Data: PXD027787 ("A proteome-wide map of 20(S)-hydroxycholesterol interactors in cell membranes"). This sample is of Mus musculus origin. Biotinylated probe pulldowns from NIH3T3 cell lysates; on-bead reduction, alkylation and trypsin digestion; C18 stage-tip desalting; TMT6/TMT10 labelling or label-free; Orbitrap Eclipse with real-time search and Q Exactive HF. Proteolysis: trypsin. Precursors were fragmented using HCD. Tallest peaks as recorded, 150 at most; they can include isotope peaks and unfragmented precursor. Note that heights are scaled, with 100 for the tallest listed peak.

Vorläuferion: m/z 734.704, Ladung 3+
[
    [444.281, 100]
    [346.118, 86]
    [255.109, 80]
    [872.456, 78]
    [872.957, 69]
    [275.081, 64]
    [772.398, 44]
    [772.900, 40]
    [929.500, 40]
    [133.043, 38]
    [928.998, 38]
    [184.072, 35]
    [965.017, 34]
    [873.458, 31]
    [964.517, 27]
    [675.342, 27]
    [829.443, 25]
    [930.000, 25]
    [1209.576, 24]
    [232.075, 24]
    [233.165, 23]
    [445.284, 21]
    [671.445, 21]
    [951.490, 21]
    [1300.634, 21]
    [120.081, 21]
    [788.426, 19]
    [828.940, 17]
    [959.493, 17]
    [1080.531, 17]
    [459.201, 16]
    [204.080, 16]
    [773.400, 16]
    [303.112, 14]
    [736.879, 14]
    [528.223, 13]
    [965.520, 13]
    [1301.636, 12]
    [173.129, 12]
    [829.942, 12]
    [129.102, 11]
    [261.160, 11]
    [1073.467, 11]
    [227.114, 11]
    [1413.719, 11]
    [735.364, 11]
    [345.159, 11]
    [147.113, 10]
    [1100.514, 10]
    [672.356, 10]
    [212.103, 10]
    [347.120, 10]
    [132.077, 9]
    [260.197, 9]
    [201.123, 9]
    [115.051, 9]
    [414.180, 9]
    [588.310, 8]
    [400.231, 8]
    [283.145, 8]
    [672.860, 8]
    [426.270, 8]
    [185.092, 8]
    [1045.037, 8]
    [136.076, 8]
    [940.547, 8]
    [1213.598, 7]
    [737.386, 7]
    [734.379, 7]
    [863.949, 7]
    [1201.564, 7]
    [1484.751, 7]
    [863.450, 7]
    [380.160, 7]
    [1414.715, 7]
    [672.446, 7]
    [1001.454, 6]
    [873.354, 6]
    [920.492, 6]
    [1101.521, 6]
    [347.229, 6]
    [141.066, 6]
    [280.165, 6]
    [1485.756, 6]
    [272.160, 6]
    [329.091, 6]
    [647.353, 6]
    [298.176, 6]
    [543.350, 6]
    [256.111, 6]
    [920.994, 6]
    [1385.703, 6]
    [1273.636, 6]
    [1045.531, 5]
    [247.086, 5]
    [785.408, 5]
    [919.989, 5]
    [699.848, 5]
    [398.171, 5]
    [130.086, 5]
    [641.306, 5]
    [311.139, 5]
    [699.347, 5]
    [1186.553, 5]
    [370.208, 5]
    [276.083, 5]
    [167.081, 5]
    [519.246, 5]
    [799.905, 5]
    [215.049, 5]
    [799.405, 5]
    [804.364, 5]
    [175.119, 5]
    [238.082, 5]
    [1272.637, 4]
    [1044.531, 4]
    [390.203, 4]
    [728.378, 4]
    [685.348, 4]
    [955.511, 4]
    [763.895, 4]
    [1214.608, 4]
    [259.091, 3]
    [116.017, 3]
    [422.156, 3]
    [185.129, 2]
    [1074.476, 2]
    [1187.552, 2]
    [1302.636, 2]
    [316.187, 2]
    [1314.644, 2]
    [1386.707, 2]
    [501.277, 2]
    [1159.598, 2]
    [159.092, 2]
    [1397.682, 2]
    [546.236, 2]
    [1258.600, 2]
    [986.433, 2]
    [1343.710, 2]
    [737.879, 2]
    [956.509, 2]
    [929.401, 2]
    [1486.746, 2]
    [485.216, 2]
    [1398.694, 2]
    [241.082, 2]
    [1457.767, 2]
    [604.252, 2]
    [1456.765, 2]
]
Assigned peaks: 444.281 is y4, 346.118 is b3, 872.456 is y16^2, 872.957 is y16^2+i, 275.081 is b2, 772.398 is y14^2, 772.900 is y14^2+i, 929.500 is y17^2+i, 133.043 is immonium C(cam), 928.998 is y17^2, 965.017 is y18^2+i, 873.458 is y16^2+2i, 964.517 is y18^2, 829.443 is y15^2+i, 930.000 is y17^2+2i, 232.075 is int C[Carbamidomethyl]A, 445.284 is y4+i, 671.445 is y6, 828.940 is y15^2, 459.201 is b4, 204.080 is int C[Carbamidomethyl]A-28, 773.400 is y14^2+2i, 736.879 is y13^2, 528.223 is b5-18, 965.520 is y18^2+2i, 173.129 is int LS-28, 829.942 is y15^2+2i, 129.102 is y1-18, 345.159 is int C[Carbamidomethyl]AL, 147.113 is y1, 672.356 is y12^2, 347.120 is b3+i, 260.197 is y2, 201.123 is int LS, 115.051 is b1, 672.860 is y12^2+i, 426.270 is y4-18, 185.092 is int PS, 1045.037 is y19^2+i, 940.547 is y9, 737.386 is y13^2+i, 863.949 is y16-18^2+i, 863.450 is y16-18^2, 672.446 is y6+i, 920.492 is y17-17^2, 347.229 is y3, 280.165 is int PSI-18, 272.160 is int ALS, 298.176 is int PSI, 543.350 is y5, 920.994 is y17-17^2+i, 1045.531 is y19^2+2i, 247.086 is a2, 919.989 is y17-18^2, 130.086 is y1-17, 641.306 is b6-18, 276.083 is b2+i, 167.081 is int PS-18, 1044.531 is y19^2, 955.511 is y18-18^2, 185.129 is int AL, 546.236 is b5, 1343.710 is y12
Possible identities: {"[Carbamyl]-AC[Carbamidomethyl]ALSIAESC[Carbamidomethyl]RPGDKVPSIK": 0.85}
PTMs: carbamylation on the N-terminus, carbamidomethylation on C2 and carbamidomethylation on C10 | Elemental formula: C91H156N28O31S2 | Theoretical neutral mass: 2201.0933 Da | Bonds covered: 15 of 19 | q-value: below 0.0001 | Precursor neutral mass: 2201.090 Da